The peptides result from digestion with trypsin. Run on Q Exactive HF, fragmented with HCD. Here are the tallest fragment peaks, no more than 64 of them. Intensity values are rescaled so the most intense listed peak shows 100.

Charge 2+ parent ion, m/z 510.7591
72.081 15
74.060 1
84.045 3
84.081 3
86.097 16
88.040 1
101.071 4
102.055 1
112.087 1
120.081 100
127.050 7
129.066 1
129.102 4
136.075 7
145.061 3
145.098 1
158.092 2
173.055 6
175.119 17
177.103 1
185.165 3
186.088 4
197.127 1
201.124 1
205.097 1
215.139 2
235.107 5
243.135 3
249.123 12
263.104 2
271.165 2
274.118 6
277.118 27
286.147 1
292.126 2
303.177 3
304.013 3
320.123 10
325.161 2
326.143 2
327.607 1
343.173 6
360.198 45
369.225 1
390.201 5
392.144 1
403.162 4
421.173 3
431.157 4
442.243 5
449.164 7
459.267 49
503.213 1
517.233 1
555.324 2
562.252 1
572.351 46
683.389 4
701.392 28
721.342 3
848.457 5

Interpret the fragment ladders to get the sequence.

The uncharged mass of the precursor at m/z 510.7591 (2+) is 1019.504 Da.

y ions, from the C-terminus, starting at water plus a proton (19.018):
y1 175.119: +156.101 = R
y2 303.177: +128.058 = Q
y3 360.198: +57.021 = G
y4 459.267: +99.069 = V
y5 572.351: +113.084 = L/I
y6 701.392: +129.041 = E
y7 848.457: +147.065 = F
Last y -> MH+ (whole peptide): 172.05 = tentatively D + G, order unknown

With a proton (1.007) as the starting point, the b ladder from the N-terminus reads:
b2 173.055: +172.048 = tentatively D + G, order unknown
b3 320.123: +147.068 = F
b4 449.164: +129.041 = E
b5 562.252: +113.088 = L/I

Together the steps give [172.048]FELVGQR, with each open stretch written as its mass. Leu and Ile weigh the same, so both are written L.

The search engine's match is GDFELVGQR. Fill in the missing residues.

- GD: calculated 172.048, observed 172.048
Total: 1019.504 Da calculated, 1019.504 Da from the precursor.

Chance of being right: 99%
Explained peaks: 175.119 y1 +R, 303.177 y2 +Q, 360.198 y3 +G, 459.267 y4 +V, 572.351 y5 +L, 701.392 y6 +E, 848.457 y7 +F, 173.055 b2 +GD, 320.123 b3 +F, 449.164 b4 +E, 562.252 b5 +L, 158.092 y1-NH3, 286.147 y2-NH3, 343.173 y3-NH3, 442.243 y4-NH3, 555.324 y5-NH3, 683.389 y6-H2O, 431.157 b4-H2O, 145.061 a2, 292.126 a3, 421.173 a4, 186.088 internal GQ, 215.139 internal EL-CO, 235.107 internal DF-CO, 243.135 internal EL, 249.123 internal FE-CO, 263.104 internal DF, 277.118 internal FE, 390.201 internal FEL, 392.144 internal DFE, 72.081 V immonium, 84.045 E-H2O immonium, 86.097 L/I immonium, 88.040 D immonium, 101.071 Q immonium, 102.055 E immonium, 112.087 R-NH3 immonium, 120.081 F immonium